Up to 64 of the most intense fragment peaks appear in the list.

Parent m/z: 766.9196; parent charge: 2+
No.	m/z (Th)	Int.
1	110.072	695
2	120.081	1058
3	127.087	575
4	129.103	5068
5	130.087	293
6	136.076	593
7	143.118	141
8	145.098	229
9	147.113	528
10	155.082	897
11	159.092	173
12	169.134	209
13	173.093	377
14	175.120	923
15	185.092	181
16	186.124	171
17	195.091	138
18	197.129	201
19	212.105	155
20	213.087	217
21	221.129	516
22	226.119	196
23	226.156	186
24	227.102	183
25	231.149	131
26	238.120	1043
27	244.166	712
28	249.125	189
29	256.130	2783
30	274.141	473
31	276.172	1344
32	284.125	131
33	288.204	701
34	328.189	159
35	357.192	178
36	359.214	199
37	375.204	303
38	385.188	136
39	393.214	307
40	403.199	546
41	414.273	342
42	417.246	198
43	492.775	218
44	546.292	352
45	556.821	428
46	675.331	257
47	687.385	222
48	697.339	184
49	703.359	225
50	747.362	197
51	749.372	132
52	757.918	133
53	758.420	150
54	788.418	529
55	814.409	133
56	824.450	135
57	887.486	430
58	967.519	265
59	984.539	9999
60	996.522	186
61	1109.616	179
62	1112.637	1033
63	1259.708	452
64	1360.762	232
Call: ATTFKPVLEEELR (99%)
Modified residues: none | Calculated mass: 1531.8246 Da | Precursor error: +0.0 ppm | Intensity explained: 64% | Neutral mass: 1531.825 Da
Fragment assignments:
ion	m/z
y8	984.54
b3-18	256.13
int(FK)	276.17
immonium F	120.08
y9	1112.64
y1	175.12
b2-18	155.08
y2	288.20
b4-18	403.20
y6	788.42
int(TF-28)	221.13
b3	274.14
y10	1259.71
y7	887.49
y9(2+)	556.82
b2	173.09
y4	546.29
y8-17	967.52
y5	675.33
y11	1360.76
a2	145.10
y8(2+)	492.78
int(PV-28)	169.13
int(PV)	197.13
y3	417.25
int(TF)	249.13
int(KP)	226.16
int(PVLEEE)	697.34
precursor-18(2+) isotope	758.42
precursor-18(2+)	757.92

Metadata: The digesting enzyme was trypsin. For these spectra the fragmentation method was HCD.